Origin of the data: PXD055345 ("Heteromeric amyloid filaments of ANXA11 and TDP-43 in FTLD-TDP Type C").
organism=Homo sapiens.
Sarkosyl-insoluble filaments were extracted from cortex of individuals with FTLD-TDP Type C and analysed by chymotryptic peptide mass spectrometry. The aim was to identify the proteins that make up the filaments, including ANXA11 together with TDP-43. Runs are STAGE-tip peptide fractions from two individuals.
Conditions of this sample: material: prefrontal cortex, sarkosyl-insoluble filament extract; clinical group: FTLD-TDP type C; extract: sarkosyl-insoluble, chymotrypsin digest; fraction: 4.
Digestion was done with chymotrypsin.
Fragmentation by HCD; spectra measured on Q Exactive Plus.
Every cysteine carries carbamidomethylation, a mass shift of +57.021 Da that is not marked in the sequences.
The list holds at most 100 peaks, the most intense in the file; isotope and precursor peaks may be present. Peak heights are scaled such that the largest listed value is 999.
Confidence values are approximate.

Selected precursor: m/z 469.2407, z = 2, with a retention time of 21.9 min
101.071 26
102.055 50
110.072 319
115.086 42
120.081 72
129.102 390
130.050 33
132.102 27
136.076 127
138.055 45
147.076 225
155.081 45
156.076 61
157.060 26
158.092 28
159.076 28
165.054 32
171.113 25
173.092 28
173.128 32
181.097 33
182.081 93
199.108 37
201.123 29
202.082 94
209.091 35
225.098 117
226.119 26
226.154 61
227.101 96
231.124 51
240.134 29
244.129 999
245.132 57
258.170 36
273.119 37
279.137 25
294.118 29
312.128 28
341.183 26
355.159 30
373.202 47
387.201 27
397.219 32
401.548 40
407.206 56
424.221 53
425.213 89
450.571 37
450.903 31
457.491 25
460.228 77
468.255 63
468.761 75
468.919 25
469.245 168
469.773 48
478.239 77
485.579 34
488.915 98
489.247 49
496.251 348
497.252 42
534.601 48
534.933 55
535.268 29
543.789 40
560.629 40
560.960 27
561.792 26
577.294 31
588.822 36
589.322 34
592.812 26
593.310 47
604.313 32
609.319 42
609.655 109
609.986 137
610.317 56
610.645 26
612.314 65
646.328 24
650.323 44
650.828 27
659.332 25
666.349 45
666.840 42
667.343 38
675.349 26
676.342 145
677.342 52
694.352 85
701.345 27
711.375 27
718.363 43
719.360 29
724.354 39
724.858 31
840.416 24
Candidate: HSSLAPTPQ, 99%
Modified residues: none
Calculated monoisotopic mass: 936.4665 Da
Intensity explained: 48%
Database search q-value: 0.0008
From protein: Cytochrome c oxidase subunit 3 (MT-CO3, P00414)
Residues: 103-111
Species: Homo sapiens
Stretches of unproven order: H1-S2
Fragment annotation:
244.13 y(2)
496.25 b(5)
110.07 Imm-H
147.08 y(1)
676.34 b(7)-H2O
225.10 b(2)
227.10 y(2)-NH3
425.21 b(4)
694.35 b(7)
478.24 b(5)-H2O
468.26 a(5)
245.13 y(2) iso1
407.21 b(4)-H2O
424.22 y(4)-H2O
677.34 b(7)-H2O iso1
593.31 b(6)
497.25 b(5) iso1
609.32 y(6)-NH3
199.11 internal PT
181.10 internal PT-H2O
130.05 y(1)-NH3
173.13 internal SL-CO
397.22 a(4)
201.12 internal SL
294.12 b(3)-H2O
312.13 b(3)
387.20 b(8)-H2O++
226.12 y(2)-H2O
101.07 Imm-Q
171.11 internal PT-CO